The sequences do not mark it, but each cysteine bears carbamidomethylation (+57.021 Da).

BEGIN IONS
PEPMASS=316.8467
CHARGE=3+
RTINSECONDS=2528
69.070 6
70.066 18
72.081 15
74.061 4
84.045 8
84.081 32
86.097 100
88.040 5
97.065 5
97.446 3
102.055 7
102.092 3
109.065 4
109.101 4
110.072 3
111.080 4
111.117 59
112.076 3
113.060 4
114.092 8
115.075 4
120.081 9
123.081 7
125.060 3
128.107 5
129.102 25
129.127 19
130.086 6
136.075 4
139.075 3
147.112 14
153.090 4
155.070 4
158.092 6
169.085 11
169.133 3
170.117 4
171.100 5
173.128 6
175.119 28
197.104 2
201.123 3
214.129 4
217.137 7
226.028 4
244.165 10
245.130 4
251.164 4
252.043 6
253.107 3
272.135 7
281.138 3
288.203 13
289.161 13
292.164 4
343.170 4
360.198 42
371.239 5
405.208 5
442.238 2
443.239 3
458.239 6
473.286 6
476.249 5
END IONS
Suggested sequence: KYPSLANR (0.99)
Modifications: none | Elemental formula: C42H69N13O12 | Theoretical neutral mass: 947.5189 Da | Share of listed intensity explained: 44% | Backbone bonds with an ion: 5 of 7 | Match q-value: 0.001 | Protein's organism: Mus musculus | Measured neutral mass: 947.518 Da
Annotated peaks:
| m/z | ion |
|---|---|
| 175.12 | y1 |
| 289.16 | y2 |
| 360.20 | y3 |
| 473.29 | y4 |
| 292.16 | b2 |
| 476.25 | b4 |
| 158.09 | y1-NH3 |
| 272.14 | y2-NH3 |
| 343.17 | y3-NH3 |
| 458.24 | b4-H2O |
| 70.07 | imm(P) |
| 84.08 | imm(K-NH3) |
| 86.10 | imm(L/I) |
| 136.08 | imm(Y) |

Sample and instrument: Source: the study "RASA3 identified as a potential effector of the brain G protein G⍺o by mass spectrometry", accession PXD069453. The specimen is from Mus musculus. The sample: material: whole brain lysate immunoprecipitate; treatment: control IgG IP; extract: gel plug in-gel tryptic digest. The proteins were cleaved with trypsin. Instrument: Q Exactive Plus; fragmentation: HCD.